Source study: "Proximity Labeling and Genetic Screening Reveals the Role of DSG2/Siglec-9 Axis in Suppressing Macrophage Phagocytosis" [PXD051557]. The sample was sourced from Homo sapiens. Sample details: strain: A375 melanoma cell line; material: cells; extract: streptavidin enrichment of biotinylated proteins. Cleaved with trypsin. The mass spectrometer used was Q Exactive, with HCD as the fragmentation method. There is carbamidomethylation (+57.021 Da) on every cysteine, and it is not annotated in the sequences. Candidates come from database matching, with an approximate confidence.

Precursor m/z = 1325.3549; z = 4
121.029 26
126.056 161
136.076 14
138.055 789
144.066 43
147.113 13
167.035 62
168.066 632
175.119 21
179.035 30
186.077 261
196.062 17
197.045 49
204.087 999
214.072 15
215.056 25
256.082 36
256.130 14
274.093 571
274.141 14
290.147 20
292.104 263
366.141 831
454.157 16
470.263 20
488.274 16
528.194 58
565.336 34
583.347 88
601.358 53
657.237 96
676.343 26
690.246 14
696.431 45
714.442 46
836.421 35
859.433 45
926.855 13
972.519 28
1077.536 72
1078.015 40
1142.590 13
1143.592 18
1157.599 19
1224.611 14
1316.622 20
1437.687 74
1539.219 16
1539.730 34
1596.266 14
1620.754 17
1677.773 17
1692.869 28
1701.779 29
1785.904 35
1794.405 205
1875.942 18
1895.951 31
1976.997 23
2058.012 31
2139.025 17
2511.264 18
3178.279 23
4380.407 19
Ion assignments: nothing assigned
Top hit: none found
Precursor neutral mass: 5297.390 Da